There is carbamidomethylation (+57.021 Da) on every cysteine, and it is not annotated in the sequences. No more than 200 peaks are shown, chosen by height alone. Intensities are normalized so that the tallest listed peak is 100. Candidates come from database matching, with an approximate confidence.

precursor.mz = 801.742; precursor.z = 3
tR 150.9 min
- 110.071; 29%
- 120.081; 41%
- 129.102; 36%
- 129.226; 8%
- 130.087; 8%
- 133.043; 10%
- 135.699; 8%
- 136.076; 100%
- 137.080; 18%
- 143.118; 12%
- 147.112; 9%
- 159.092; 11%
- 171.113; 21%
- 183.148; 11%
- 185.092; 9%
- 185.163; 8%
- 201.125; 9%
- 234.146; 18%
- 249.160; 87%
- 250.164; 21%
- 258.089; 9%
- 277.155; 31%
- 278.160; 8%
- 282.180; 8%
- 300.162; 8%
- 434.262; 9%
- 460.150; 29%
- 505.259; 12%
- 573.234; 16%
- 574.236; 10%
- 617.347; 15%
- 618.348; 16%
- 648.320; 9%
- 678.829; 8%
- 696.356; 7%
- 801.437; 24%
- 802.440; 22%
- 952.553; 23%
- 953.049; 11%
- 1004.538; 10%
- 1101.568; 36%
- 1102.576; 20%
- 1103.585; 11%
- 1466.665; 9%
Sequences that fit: {"AVAFDLIPCSDLPSLDAIGDVSK": "strong"}
Formula: C106H171N25O36S
Neutral mass: 2402.204 Da
Residues whose order the peaks leave open: A1-V2, A3-L12, S14-A17, G19-V21
Ion assignments:
immonium F: 120.08
y1-18: 129.10
y1-17: 130.09
immonium C(cam): 133.04
a2: 143.12
y1: 147.11
b2: 171.11
y2: 234.15
int PCSD: 460.15
y5: 505.26
int PCSDL: 573.23
int PCSDL iso1: 574.24
y6: 618.35
y10: 1004.54
y11: 1101.57
y11 iso1: 1102.58
y11 iso2: 1103.59

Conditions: Source organism: Homo sapiens. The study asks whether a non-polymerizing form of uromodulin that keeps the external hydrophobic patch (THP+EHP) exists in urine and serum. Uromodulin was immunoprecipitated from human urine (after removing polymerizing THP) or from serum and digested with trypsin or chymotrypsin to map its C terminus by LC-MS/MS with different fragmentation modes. Conditions of this sample: material: urine; method: Orbitrap Exploris 480, FAIMS 3 compensation voltages, 180 min gradient. Digested with trypsin. Tandem mass spectra were obtained by HCD.